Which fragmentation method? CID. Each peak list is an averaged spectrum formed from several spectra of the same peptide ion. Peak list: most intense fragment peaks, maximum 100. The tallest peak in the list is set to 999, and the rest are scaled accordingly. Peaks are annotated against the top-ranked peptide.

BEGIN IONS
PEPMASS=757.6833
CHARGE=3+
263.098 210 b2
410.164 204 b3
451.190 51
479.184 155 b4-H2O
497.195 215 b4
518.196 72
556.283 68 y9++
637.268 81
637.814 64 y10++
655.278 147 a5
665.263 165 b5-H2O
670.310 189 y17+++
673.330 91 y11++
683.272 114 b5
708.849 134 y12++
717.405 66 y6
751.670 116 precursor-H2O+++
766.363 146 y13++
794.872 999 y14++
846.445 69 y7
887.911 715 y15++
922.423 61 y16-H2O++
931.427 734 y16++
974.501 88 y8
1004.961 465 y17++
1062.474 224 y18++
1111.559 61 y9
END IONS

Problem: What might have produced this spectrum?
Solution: FDFSWGDAAYHQETLENLK
Est. probability: 99%
Other possibilities: none in contention